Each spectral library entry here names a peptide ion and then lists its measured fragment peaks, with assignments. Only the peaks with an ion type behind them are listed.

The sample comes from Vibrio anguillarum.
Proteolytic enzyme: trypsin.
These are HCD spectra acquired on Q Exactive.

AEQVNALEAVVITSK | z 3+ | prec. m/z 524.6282
129.102 -> 100.0 [y(1)-H2O];
130.086 -> 27.2 [y(1)-NH3];
143.118 -> 63.5 [internal AV-CO];
147.113 -> 53.4 [y(1)];
171.113 -> 27.9 [internal AV];
171.150 -> 28.7 [internal VV-CO];
173.092 -> 82.5 [a(2)];
183.076 -> 9.1 [b(2)-H2O];
186.088 -> 15.0 [internal NA];
199.145 -> 10.7 [internal VV];
201.087 -> 84.9 [b(2)];
214.119 -> 10.9 [internal VN];
215.140 -> 17.4 [internal IT];
216.134 -> 28.8 [y(2)-H2O];
234.145 -> 67.2 [y(2)];
270.182 -> 20.3 [internal AVV];
285.156 -> 10.7 [internal VNA];
299.170 -> 16.5 [internal NAL];
329.146 -> 26.1 [b(3)];
335.193 -> 61.1 [y(3)];
399.223 -> 15.6 [internal EAVV];
448.275 -> 23.0 [y(4)];
547.345 -> 67.1 [y(5)];
613.297 -> 25.9 [b(6)]
Reliability: very high, 99%

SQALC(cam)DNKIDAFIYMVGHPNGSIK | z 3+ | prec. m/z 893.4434
195.088 -> 8.0 [internal GH];
199.071 -> 7.7 [b(2)-NH3];
201.124 -> 14.9 [internal SI];
212.103 -> 5.8 [internal PN];
216.098 -> 87.5 [b(2)];
219.113 -> 8.6 [internal AF];
260.197 -> 5.5 [y(2)];
267.117 -> 6.6 [internal YM-CO];
269.125 -> 9.9 [b(3)-H2O];
270.109 -> 6.8 [b(3)-NH3];
276.065 -> 6.0 [internal C(cam)D];
287.135 -> 75.6 [b(3)];
295.112 -> 6.7 [internal YM];
300.156 -> 9.4 [internal IDA];
334.140 -> 8.0 [internal DAF];
356.158 -> 9.1 [internal PNGS];
376.706 -> 7.0 [y(7) 2+];
383.192 -> 5.8 [b(4)-NH3];
400.219 -> 10.8 [b(4)];
404.251 -> 5.9 [y(4)];
447.225 -> 5.7 [internal IDAF];
454.751 -> 7.2 [y(9) 2+];
469.241 -> 6.5 [internal PNGSI];
518.295 -> 7.6 [y(5)];
520.271 -> 6.2 [y(10) 2+];
573.267 -> 5.9 [b(10) 2+];
597.336 -> 9.0 [y(6)-H2O];
598.320 -> 5.5 [y(6)-NH3];
600.276 -> 6.2 [b(11)-NH3 2+];
601.805 -> 10.1 [y(11) 2+];
608.786 -> 10.5 [b(11) 2+];
615.347 -> 100.0 [y(6)];
682.319 -> 11.2 [b(12) 2+];
734.398 -> 6.5 [y(7)-H2O];
752.406 -> 12.0 [y(7)];
809.427 -> 44.5 [y(8)];
908.496 -> 25.9 [y(9)];
1039.538 -> 20.5 [y(10)];
1202.600 -> 25.4 [y(11)];
1216.560 -> 9.5 [b(11)];
1315.682 -> 7.3 [y(12)];
1363.635 -> 8.9 [b(12)]
Reliability: very high, 99%

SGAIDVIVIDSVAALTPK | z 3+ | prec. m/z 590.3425
129.103 -> 65.7 [y(1)-H2O];
130.086 -> 11.0 [y(1)-NH3];
143.081 -> 9.3 [internal AA];
145.061 -> 35.2 [b(2)];
147.113 -> 32.6 [y(1)];
157.134 -> 16.9 [internal AI-CO];
159.113 -> 16.2 [internal SV-CO];
171.113 -> 6.4 [internal VA];
185.129 -> 10.0 [internal AI];
185.165 -> 40.0 [internal VI-CO];
187.108 -> 38.7 [internal SV];
187.145 -> 13.6 [internal LT-CO];
199.109 -> 6.2 [internal TP];
201.124 -> 14.5 [internal ID-CO];
213.160 -> 14.3 [internal VI];
215.103 -> 15.5 [internal DV];
215.139 -> 12.2 [internal LT];
216.098 -> 12.7 [b(3)];
226.155 -> 17.0 [y(2)-H2O];
229.119 -> 35.4 [internal ID];
244.166 -> 100.0 [y(2)];
301.188 -> 15.1 [a(4)];
327.202 -> 8.7 [y(3)-H2O];
328.187 -> 37.5 [y(3)-NH3];
329.182 -> 13.8 [b(4)];
345.214 -> 36.3 [y(3)];
426.199 -> 19.0 [b(5)-H2O];
440.285 -> 9.1 [y(4)-H2O];
444.209 -> 11.6 [b(5)];
458.299 -> 12.4 [y(4)];
515.284 -> 10.2 [a(6)];
525.267 -> 15.0 [b(6)-H2O];
543.279 -> 45.7 [b(6)];
600.372 -> 44.6 [y(6)];
628.363 -> 8.9 [a(7)];
656.362 -> 14.8 [b(7)]
Reliability: very high, 99%

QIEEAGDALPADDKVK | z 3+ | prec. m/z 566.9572
129.102 -> 100.0 [y(1)-H2O];
130.086 -> 27.8 [y(1)-NH3];
147.113 -> 23.3 [y(1)];
214.155 -> 32.2 [a(2)];
224.140 -> 7.7 [b(2)-H2O];
225.124 -> 22.5 [b(2)-NH3];
242.150 -> 7.8 [b(2)];
244.093 -> 34.3 [internal AGD];
246.181 -> 8.4 [y(2)];
284.124 -> 21.5 [internal PAD];
312.119 -> 8.1 [internal EEA-H2O];
315.130 -> 11.0 [internal AGDA];
330.130 -> 6.3 [internal EEA];
353.181 -> 6.1 [b(3)-H2O];
354.166 -> 6.7 [b(3)-NH3];
374.277 -> 16.0 [y(3)];
386.714 -> 9.0 [y(7) 2+];
399.151 -> 36.7 [internal PADD];
482.225 -> 8.9 [b(4)-H2O];
489.305 -> 8.5 [y(4)];
527.247 -> 29.1 [internal PADDK];
626.316 -> 21.0 [internal PADDKV];
675.366 -> 23.9 [y(6)];
725.309 -> 28.9 [b(7)-H2O];
743.324 -> 18.1 [b(7)];
772.420 -> 78.9 [y(7)];
796.349 -> 23.2 [b(8)-H2O];
814.358 -> 6.3 [b(8)]
Reliability: very high, 99%

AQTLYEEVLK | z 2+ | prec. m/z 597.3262
84.045 -> 23.3 [imm. E-H2O];
84.081 -> 25.9 [imm. K-NH3];
86.097 -> 100.0 [imm. L/I];
101.071 -> 35.0 [imm. Q];
102.055 -> 15.4 [imm. E];
129.102 -> 33.9 [y(1)-H2O];
130.086 -> 19.6 [y(1)-NH3];
136.076 -> 55.9 [imm. Y];
147.113 -> 36.6 [y(1)];
183.077 -> 51.6 [b(2)-NH3];
200.103 -> 61.9 [b(2)];
260.197 -> 22.9 [y(2)];
283.140 -> 19.6 [b(3)-H2O];
284.124 -> 7.4 [b(3)-NH3];
301.151 -> 13.6 [b(3)];
358.161 -> 5.8 [internal EEV];
359.265 -> 7.0 [y(3)];
422.156 -> 14.5 [internal YEE];
488.308 -> 5.8 [y(4)];
521.224 -> 6.2 [internal YEEV];
617.350 -> 8.2 [y(5)];
780.414 -> 18.9 [y(6)];
893.498 -> 5.3 [y(7)];
994.543 -> 11.0 [y(8)]
Reliability: very high, 99%